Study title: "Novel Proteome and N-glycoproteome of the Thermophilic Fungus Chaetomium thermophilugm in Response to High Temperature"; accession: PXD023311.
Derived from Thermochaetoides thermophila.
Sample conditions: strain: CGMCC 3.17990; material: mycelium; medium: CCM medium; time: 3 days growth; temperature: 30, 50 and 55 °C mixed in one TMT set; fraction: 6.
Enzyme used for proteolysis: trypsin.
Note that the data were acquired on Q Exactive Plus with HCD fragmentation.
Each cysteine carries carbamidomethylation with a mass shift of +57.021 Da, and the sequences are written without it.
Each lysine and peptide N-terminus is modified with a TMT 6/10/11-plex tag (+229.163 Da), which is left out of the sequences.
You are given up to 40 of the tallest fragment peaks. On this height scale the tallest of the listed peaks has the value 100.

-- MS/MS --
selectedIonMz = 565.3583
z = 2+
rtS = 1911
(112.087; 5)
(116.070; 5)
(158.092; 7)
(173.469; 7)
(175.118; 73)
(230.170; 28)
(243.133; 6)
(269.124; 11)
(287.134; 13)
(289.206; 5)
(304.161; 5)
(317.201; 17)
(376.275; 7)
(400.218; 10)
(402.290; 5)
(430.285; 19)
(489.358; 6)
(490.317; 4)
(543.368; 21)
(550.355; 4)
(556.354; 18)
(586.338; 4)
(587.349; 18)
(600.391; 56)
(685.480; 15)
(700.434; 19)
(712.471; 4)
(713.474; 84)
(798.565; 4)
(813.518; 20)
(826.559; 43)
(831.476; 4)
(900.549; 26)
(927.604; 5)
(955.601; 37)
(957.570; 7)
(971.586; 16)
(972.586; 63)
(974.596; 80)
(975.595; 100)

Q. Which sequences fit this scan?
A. SLLGLLER
Estimated confidence: high, 99%
Could also be: none

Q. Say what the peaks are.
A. 112.09 -> Imm-R-NH3 | 158.09 -> y1-NH3 | 175.12 -> y1 | 230.17 -> tag ion | 243.13 -> int LE | 287.13 -> y2-NH3 | 289.21 -> a1 | 304.16 -> y2 | 317.20 -> b1 | 400.22 -> y3-NH3 | 402.29 -> a2 | 430.29 -> b2 | 543.37 -> b3 | 556.35 -> prec-H2O++ | 587.35 -> y5 | 600.39 -> b4 | 685.48 -> a5 | 700.43 -> y6 | 713.47 -> b5 | 798.57 -> a6 | 813.52 -> y7 | 826.56 -> b6 | 927.60 -> a7 | 955.60 -> b7

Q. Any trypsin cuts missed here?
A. None.

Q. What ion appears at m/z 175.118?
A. The identity of the m/z 175.118 peak is y1: the last residue (R), charge 1+.

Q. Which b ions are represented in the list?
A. b1, b2, b3, b4, b5, b6 and b7.

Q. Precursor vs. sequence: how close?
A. Computed m/z 565.3608, giving -4.3 ppm error.